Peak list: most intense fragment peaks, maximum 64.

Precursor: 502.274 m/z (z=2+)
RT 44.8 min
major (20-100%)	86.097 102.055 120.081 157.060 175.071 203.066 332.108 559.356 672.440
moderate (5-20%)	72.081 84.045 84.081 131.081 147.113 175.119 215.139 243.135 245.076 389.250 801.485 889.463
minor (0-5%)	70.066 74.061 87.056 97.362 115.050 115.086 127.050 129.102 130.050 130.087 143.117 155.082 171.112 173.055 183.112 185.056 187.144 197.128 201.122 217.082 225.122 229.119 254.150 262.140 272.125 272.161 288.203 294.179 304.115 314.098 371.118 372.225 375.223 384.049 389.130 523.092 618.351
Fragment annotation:
mz,ion
86.097,L/I immonium
203.066,b2
559.356,y5
102.055,E immonium
175.071,a2
332.108,b3
672.440,y6
175.119,y1
389.250,y3
215.139,internal LT
245.076,internal DE
801.485,y7
84.045,E-H2O immonium
243.135,internal EL
187.144,internal LT-CO
197.128,internal LT-H2O
314.098,b3-H2O
217.082,internal DE-CO
288.203,y2
372.225,y3-NH3
74.061,T immonium
143.117,internal LG-CO
254.150,internal GLT-H2O
225.122,internal EL-H2O
304.115,a3
272.161,internal GLT
185.056,b2-H2O
171.112,internal LG
Possible identities:
  SDELGLTLR: confident, 99%
PTMs: none | Elemental formula: C42H74N12O16 | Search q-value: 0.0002 | From protein: Aerotaxis receptor (aer, P50466) | Position in protein: 236-244 | Measured neutral mass: 1002.533 Da | Stretches of unproven order: S1-D2, G5-L6

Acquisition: Sample species: Escherichia coli. The study compares the proteome and transcriptome of Escherichia coli grown at 37°C and at febrile 42°C to explain why motility drops at high temperature. Proteomes were measured by data-independent acquisition, with a project-specific spectral library built from a pooled peptide sample split into high-pH fractions. Recorded for this sample: run type: fraction series; material: cells; pool: peptides of all growth temperatures (37°C and 42°C); extract: high pH reversed-phase peptide fraction. Proteins were digested with trypsin. The data come from Q Exactive.